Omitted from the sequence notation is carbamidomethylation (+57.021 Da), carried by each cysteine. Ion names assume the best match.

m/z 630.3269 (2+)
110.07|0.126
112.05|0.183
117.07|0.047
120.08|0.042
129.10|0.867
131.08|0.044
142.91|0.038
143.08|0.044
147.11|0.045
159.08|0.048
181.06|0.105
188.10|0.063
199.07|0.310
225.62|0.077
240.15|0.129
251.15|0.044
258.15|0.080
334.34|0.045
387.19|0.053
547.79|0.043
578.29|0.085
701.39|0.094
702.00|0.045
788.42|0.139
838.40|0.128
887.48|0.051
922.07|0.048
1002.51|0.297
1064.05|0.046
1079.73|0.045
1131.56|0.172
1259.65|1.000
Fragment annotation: y1 +K at 147.11 | y6 at 701.39 | y7 +S at 788.42 | y8 +V at 887.48 | y9 +D at 1002.51 | y10 +E at 1131.56 | b2 +KE at 258.15 | y1-H2O at 129.10 | y3-H2O at 387.19
Suggested sequence: KEDVSPAKEEK
Confidence in the match: confident, 99%
Modifications: none | Elemental formula: C53H90N14O21 | Precursor mass error: -1.0 ppm | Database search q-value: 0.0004 | Order taken from the database: P6-E10

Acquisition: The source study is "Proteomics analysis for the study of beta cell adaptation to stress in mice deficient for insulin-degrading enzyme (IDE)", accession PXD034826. Sample origin: Mus musculus. Protease: trypsin. Measurements were performed with timsTOF as the instrument. Fragments with a clear isotope pattern were recalculated as singly charged ions.